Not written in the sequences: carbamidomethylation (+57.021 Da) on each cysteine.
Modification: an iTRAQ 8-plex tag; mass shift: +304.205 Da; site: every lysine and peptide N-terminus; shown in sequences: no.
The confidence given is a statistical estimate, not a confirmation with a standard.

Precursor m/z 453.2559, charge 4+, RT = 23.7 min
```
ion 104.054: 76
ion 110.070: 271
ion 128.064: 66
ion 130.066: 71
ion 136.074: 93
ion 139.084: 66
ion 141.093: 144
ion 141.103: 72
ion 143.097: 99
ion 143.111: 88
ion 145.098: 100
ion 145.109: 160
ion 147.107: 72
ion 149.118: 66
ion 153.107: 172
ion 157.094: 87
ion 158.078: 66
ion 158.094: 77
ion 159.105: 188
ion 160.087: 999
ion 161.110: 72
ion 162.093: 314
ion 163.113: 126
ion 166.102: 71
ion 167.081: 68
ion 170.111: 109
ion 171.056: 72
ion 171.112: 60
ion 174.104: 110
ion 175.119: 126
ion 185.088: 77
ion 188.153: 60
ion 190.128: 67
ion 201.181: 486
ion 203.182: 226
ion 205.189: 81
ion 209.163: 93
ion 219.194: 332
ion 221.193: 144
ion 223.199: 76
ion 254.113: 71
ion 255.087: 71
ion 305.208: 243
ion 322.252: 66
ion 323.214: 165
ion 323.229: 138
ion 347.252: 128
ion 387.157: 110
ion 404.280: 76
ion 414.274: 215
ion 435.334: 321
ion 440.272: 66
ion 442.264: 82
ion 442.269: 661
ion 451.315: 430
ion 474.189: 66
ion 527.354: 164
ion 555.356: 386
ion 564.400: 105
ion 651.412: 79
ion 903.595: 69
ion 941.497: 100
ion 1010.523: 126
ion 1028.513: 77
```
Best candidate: HLPSSDSMSLK, very high, 99%
Mods: only the fixed ones; Monoisotopic mass: 1808.9916 Da; Mass error: +1.6 ppm; Intensity explained: 27%; Cleavages seen: 6 of 10; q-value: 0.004; Residues the ladder does not order: P3-D6, M8-S9
What each peak is: {"451.315": "y1", "564.400": "y2", "442.269": "b1", "555.356": "b2", "941.497": "b6", "1028.513": "b7", "1010.523": "b7-H2O", "414.274": "a1", "527.354": "a2", "104.054": "imm(M)", "110.070": "imm(H)"}

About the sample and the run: In terms of species, the sample is from Mus musculus. Cell pellets after 24 h inhibitor or DMSO treatment; tryptic digestion, iTRAQ 8-plex labelling, peptide fractionation, LC-MS/MS on TripleTOF 5600, quantification with ProteinPilot. The sample: material: cultured fibroblast cells; time: 24 h treatment; medium: DMEM with 10% fetal bovine serum; mixed in run: normal NIH-3T3 and Ras-transformed NIH-3T3 cells treated with vehicle (DMSO), geldanamycin, PU-H71 or pochoxime A. For digestion, trypsin was used. Analysis was carried out on TripleTOF 5600.